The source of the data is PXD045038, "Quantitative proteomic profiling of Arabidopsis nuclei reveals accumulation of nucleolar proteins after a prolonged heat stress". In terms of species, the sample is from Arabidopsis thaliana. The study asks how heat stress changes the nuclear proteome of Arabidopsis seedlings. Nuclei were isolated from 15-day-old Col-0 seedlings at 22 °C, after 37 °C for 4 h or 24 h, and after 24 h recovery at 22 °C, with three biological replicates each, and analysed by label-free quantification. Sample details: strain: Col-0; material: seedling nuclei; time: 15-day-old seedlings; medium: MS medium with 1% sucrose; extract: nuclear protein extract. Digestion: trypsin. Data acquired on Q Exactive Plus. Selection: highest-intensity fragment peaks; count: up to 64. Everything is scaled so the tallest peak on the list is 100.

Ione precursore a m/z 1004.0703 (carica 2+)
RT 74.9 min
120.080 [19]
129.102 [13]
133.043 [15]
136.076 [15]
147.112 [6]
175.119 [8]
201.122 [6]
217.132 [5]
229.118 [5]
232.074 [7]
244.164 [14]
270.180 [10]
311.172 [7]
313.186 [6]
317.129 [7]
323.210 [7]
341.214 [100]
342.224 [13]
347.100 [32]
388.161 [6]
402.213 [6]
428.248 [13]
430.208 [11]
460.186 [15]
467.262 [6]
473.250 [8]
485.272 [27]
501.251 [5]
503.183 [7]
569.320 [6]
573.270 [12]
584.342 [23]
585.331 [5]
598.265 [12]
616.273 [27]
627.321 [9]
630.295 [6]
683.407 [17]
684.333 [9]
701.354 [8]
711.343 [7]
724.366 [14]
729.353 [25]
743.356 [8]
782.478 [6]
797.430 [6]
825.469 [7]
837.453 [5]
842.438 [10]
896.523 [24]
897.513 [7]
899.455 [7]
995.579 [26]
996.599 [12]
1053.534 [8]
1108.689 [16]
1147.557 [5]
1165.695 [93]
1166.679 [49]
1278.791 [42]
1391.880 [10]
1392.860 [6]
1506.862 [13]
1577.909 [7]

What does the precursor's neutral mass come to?
2006.126 Da, from (m/z − 1.00728) × 2.

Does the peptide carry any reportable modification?
Reportable modification: yes; carbamidomethylation on C4.

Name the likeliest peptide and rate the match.
LGVC[+57.0215]ADLLGLVNVVVGSPPK
Estimated probability: 99%

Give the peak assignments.
y1-H2O at 129.102; immonium C(cam) at 133.043; y1 at 147.112; internal DL-CO at 201.122; internal DL at 229.118; internal C[+57.0215]A at 232.074; y2 at 244.164; b3 at 270.180; internal VNV at 313.186; y3 at 341.214; internal C[+57.0215]AD at 347.100; internal GVC[+57.0215]A at 388.161; a4 at 402.213; y4 at 428.248; b4 at 430.208; internal C[+57.0215]ADL at 460.186; y5-H2O at 467.262; a5 at 473.250; y5 at 485.272; b5 at 501.251; y6 at 584.342; b6-H2O at 598.265; b6 at 616.273; y7 at 683.407; b7-H2O at 711.343; b7 at 729.353; y8 at 782.478; b8 at 842.438; y9 at 896.523; b9 at 899.455; y10 at 995.579; y11 at 1108.689; y12 at 1165.695; y13 at 1278.791; y14 at 1391.880; y15 at 1506.862; y16 at 1577.909

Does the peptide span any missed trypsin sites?
The peptide contains none.

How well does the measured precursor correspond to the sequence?
Referenced to the computed m/z of 1004.0690, the error is +1.3 ppm.